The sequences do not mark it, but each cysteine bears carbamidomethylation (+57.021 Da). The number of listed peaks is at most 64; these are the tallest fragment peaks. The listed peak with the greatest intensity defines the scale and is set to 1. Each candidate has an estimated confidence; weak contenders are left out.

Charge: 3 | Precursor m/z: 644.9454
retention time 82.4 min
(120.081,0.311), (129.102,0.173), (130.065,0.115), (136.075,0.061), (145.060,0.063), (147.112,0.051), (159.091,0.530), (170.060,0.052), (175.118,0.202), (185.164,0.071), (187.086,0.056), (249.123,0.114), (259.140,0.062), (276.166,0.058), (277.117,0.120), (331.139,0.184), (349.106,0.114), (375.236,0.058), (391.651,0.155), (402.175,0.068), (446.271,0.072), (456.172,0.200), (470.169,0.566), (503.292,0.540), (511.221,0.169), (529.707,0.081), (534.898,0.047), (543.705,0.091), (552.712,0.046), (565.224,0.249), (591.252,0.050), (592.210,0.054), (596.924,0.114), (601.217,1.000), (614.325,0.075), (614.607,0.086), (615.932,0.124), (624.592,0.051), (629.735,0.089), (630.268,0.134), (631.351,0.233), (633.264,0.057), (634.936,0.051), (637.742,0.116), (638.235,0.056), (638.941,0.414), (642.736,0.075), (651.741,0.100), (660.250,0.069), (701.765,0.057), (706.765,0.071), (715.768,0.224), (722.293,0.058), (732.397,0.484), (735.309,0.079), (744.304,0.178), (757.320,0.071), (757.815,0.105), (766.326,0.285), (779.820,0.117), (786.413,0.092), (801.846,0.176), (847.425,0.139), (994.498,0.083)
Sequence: SGWAPCIEFDTQGAVTR plus a calcium ion in place of two protons (+37.947 Da), site not determined
Chance of being right: 0.90
Observed mass: 1931.814 Da
Assigned peaks: 503.29 [y5], 159.09 [W immonium], 732.40 [y7], 638.94 [prec-H2O(3+)], 120.08 [F immonium], 766.33 [y13(2+)], 631.35 [y6], 175.12 [y1], 331.14 [b3], 801.85 [y14(2+)], 847.43 [y8], 615.93 [y16(3+)], 596.92 [y15(3+)], 757.82 [y13-NH3(2+)], 994.50 [y9], 614.33 [y6-NH3], 446.27 [y4], 757.32 [y13-H2O(2+)], 402.18 [b4], 145.06 [b2], 259.14 [y2-NH3], 276.17 [y2], 375.24 [y3], 534.90 [y14(3+)]

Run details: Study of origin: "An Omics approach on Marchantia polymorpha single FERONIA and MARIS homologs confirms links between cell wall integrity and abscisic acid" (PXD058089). The sample material stems from Marchantia polymorpha. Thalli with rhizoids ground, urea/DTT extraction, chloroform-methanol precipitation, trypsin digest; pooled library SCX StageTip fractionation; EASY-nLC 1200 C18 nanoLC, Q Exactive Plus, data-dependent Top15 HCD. Sample conditions: run type: fraction series; material: thallus with rhizoids; pooled conditions: Tak-1, Tak-2, Mpfer-1, Mpmri-1; extract: strong cation exchange fractionation; fraction: SCX fraction 8. The peptides result from digestion with trypsin. The fragmentation method was HCD, and the measurements were made on Q Exactive Plus.